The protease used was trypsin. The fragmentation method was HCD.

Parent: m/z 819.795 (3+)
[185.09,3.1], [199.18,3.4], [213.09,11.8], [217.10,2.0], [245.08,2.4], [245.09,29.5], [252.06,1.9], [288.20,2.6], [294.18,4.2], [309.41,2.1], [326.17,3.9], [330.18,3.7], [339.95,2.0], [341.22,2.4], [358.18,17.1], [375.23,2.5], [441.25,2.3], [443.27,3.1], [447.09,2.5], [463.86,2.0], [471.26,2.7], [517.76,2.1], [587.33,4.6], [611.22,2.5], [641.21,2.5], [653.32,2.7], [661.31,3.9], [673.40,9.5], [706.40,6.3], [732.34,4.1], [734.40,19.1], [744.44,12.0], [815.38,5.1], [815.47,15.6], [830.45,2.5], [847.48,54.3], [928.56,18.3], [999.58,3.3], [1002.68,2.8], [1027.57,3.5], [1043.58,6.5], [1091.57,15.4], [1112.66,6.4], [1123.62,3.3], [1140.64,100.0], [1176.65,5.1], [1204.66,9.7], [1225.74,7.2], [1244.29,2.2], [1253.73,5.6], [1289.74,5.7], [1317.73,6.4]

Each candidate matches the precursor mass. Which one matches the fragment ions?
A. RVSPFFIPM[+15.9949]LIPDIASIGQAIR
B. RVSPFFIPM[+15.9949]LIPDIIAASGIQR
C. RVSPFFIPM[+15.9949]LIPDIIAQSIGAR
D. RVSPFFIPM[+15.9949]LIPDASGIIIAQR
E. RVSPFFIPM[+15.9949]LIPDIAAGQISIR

Result: E, RVSPFFIPM[+15.9949]LIPDIAAGQISIR. Matches among the b and y ions: 13 for A, 11 for B, 11 for C, 10 for D and 15 for E.

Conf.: firm, 99%
Assigned peaks:
- internal SP, 185.09
- internal PD, 213.09
- internal PM[+15.9949]-CO, 217.10
- internal PM[+15.9949], 245.09
- y2, 288.20
- internal IPD, 326.17
- internal IPM[+15.9949], 358.18
- y3, 375.23
- internal IPM[+15.9949]L, 471.26
- b5, 587.33
- y6, 673.40
- a6, 706.40
- b6, 734.40
- y7, 744.44
- y8, 815.47
- b7-NH3, 830.45
- b7, 847.48
- y9, 928.56
- b9-CH4SO, 1027.57
- y10, 1043.58
- b9, 1091.57
- y11, 1140.64
- a10, 1176.65
- b10, 1204.66
- y12, 1253.73
- a11, 1289.74
- b11, 1317.73